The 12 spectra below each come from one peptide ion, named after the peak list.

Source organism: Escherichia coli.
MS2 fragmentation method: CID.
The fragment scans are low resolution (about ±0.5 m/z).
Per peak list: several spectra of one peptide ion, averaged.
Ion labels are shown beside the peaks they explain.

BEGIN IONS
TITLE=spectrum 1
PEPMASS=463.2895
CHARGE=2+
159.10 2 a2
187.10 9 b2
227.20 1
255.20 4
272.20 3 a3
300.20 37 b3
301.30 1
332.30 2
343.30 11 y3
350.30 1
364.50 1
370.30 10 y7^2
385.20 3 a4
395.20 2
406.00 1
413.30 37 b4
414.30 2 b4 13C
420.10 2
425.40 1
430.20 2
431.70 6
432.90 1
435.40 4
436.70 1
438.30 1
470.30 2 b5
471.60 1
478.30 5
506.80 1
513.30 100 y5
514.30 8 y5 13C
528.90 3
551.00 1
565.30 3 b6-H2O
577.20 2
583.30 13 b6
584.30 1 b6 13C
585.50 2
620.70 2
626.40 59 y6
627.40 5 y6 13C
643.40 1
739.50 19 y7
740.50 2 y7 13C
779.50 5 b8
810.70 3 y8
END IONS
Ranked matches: {"DALLGLPVK": 0.99}
PTMs: none
Order not fixed by the main ion series: P7-V8

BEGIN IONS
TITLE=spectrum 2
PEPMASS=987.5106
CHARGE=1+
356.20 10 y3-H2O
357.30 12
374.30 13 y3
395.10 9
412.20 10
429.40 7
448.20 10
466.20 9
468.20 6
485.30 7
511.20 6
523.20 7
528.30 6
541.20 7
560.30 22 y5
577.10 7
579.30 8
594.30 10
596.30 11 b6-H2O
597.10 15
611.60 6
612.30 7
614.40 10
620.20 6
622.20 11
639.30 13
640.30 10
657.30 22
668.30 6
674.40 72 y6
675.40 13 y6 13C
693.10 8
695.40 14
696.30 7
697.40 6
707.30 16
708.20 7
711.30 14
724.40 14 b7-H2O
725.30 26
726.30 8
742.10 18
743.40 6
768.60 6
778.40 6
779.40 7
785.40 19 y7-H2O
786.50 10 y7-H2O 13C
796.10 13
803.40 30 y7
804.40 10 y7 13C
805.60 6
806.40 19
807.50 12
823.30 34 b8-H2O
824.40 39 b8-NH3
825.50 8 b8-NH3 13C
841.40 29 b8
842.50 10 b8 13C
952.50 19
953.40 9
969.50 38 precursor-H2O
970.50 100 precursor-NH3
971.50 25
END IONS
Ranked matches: {"ALENGEQVK": 0.99}
PTMs: none
Order not fixed by the main ion series: A1-L2, G5-E6, Q7-V8

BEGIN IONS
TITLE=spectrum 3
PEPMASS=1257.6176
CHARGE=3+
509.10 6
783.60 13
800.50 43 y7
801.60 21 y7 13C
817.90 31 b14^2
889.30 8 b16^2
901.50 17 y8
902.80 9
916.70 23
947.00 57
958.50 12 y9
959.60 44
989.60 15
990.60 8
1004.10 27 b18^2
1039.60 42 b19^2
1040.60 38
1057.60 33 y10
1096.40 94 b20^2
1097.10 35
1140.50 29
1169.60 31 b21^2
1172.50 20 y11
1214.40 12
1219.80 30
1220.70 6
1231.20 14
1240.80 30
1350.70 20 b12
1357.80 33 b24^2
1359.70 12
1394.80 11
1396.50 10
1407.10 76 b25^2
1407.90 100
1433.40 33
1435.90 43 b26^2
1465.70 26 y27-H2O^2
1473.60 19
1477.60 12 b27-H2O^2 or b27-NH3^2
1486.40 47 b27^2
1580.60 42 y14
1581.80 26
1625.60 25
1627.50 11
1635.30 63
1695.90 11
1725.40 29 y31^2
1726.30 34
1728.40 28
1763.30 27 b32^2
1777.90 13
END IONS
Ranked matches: {"AIHPQYLAQQISHFAADDAIFTC[Carbamidomethyl]DVGTPTVWAAR": 0.90}
PTMs: carbamidomethylation on C23
Order not fixed by the main ion series: A1-H3, P4-S12, H13-F14, T22-C23, P28-A32, A33-R34

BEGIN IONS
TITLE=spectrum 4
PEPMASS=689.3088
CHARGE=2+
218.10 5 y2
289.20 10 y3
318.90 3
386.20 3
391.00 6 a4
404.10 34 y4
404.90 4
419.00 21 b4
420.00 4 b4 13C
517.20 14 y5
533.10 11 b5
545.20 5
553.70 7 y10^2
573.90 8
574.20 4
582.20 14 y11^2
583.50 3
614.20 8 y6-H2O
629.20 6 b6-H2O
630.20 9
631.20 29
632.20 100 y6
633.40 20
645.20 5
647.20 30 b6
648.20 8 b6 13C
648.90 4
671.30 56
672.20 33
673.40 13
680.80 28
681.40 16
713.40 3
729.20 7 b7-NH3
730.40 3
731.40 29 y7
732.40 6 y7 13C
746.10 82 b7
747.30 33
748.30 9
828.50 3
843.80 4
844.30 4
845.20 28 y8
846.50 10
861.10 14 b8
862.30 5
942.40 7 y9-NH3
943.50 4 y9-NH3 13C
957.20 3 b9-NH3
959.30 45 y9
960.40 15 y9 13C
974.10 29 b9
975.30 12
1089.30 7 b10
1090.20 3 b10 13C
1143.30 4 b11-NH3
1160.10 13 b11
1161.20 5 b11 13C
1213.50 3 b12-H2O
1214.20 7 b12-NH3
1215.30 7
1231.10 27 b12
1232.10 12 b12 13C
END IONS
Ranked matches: {"C[Pyro-carbamidomethyl]AGFNNVDLDAAK": 0.99}
PTMs: cyclised carbamidomethylation on C1
Order not fixed by the main ion series: C1-A2

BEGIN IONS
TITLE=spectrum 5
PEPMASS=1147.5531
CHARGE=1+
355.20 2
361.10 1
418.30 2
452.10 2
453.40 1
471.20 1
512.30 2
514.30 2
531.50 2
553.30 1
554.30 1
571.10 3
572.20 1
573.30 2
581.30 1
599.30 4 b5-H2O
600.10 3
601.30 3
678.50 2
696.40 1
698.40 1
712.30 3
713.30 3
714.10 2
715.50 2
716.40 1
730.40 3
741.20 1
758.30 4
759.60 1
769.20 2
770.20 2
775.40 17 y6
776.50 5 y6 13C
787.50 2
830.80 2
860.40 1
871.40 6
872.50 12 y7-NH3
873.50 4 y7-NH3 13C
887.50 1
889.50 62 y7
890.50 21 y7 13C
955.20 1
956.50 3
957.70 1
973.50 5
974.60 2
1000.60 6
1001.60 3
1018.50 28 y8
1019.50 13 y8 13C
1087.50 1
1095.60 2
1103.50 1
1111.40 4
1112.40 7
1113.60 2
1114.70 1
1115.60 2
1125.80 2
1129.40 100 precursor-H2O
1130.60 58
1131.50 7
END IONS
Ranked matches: {"EENPFLGWR": 0.99}
PTMs: none
Order not fixed by the main ion series: P4-R9

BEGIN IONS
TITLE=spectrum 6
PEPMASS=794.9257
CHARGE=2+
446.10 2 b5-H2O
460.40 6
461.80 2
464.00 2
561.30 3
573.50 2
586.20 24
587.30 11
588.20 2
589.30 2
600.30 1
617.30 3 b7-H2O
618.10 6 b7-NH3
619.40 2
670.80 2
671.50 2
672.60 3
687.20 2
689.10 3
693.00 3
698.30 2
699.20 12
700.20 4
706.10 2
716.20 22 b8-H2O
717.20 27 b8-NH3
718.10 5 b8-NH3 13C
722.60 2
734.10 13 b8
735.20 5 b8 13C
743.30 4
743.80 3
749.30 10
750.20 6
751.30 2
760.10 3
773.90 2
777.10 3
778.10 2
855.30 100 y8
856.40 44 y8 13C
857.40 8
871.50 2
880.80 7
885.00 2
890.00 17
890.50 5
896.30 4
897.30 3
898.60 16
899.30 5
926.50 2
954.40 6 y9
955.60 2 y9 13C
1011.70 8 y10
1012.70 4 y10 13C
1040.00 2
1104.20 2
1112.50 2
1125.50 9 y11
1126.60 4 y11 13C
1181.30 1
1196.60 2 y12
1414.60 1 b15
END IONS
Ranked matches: {"AGYTANGVPANISVVR": 0.99}
PTMs: none
Order not fixed by the main ion series: A1-T4, P9-V15

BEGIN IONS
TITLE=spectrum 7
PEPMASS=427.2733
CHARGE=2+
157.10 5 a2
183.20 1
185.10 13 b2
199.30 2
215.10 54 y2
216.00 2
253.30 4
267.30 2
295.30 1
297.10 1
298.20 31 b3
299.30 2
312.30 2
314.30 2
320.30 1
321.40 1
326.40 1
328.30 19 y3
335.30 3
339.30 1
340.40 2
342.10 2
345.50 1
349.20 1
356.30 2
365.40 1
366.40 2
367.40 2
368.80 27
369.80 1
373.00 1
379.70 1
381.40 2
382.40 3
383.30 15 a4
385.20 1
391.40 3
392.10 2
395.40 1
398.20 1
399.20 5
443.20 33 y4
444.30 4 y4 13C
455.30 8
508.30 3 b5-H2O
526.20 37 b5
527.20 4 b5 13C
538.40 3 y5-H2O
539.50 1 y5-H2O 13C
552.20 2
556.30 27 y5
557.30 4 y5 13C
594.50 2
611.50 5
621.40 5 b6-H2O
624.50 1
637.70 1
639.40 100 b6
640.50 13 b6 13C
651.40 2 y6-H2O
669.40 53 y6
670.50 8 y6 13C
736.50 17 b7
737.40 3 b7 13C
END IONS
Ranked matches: {"ALLIDLPV": 0.99}
PTMs: none
Order not fixed by the main ion series: A1-L2

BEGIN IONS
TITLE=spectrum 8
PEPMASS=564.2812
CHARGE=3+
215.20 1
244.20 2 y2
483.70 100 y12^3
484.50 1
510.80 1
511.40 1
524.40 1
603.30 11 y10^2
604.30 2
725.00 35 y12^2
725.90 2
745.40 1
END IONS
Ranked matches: {"EIPM[Oxidation]RPGQLFM[Oxidation]DPK": 0.90}
PTMs: oxidation on M4 and oxidation on M11
Order not fixed by the main ion series: E1-I2, P3-M4, R5-D12, P13-K14

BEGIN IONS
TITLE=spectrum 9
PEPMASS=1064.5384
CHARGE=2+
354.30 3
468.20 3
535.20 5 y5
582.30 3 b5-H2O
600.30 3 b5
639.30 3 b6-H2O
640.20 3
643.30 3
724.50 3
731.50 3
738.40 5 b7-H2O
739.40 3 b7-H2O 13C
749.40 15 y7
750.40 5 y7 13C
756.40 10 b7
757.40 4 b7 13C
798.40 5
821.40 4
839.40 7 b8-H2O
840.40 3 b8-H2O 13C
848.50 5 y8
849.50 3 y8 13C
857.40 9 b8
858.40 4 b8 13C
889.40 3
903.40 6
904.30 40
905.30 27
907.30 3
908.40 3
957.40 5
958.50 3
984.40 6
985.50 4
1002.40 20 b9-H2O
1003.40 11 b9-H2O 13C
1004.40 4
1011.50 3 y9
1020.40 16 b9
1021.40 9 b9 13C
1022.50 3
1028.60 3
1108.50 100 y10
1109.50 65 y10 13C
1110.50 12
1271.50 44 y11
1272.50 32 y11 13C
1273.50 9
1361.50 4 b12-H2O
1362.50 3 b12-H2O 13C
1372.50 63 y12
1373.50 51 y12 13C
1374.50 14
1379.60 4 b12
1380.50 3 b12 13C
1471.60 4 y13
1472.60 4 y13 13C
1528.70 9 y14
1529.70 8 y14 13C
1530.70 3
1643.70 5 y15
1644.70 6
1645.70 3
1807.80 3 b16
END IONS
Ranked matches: {"EIELDGVTYPYVTIDVSSK": 0.99}
PTMs: none
Order not fixed by the main ion series: E1-L4, T13-I14, D15-V16, S17-K19

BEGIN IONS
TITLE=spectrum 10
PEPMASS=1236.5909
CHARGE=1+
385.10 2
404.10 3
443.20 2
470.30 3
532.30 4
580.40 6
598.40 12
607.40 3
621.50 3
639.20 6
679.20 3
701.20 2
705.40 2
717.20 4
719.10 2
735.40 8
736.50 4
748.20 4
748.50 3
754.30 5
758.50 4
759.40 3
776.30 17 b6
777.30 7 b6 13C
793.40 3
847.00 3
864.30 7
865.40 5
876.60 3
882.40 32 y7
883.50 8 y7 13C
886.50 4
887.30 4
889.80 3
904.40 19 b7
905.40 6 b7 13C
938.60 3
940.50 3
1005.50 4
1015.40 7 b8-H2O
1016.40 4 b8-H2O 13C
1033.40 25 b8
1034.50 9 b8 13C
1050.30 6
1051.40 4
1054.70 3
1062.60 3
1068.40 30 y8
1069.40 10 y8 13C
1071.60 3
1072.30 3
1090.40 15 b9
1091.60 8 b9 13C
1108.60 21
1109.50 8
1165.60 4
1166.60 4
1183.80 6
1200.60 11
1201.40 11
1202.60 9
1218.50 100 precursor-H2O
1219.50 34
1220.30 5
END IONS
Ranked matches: {"APWFHHQEGK": 0.99}
PTMs: none
Order not fixed by the main ion series: A1-P2, F4-H6

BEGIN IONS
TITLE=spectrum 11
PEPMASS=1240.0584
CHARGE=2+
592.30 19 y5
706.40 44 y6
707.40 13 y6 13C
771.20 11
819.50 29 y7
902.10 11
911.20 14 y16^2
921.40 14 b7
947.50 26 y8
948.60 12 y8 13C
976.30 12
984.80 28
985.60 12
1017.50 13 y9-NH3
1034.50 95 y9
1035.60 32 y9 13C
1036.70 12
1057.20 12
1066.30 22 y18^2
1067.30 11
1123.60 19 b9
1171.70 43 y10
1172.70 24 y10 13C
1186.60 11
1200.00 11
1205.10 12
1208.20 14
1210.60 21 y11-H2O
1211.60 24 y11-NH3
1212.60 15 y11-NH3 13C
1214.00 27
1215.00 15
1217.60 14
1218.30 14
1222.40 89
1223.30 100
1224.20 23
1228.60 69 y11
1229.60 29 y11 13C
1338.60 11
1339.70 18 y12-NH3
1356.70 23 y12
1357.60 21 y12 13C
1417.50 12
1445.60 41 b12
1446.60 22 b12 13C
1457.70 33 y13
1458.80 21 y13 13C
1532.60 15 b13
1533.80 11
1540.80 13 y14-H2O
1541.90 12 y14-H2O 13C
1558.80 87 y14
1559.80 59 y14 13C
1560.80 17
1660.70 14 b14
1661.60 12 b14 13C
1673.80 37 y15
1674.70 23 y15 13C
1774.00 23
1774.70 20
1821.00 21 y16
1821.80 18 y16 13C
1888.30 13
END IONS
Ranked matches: {"FSNYFFDTTQGHSQINGC[Carbamidomethyl]TVR": 0.99}
PTMs: carbamidomethylation on C18
Order not fixed by the main ion series: F1-N3, Y4-F5, G17-R21

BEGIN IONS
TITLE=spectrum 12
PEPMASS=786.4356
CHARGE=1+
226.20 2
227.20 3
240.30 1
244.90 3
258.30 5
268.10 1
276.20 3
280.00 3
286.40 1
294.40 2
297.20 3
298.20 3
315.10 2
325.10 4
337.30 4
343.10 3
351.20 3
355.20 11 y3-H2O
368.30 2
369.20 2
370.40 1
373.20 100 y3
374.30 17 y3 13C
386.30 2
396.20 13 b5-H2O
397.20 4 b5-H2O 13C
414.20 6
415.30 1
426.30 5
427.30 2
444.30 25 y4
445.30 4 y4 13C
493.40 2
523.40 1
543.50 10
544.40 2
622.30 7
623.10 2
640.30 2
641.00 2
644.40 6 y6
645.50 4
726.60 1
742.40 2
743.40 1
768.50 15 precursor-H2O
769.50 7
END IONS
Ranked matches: {"AATVAPEK": 0.99}
PTMs: none
Order not fixed by the main ion series: T3-V4, P6-K8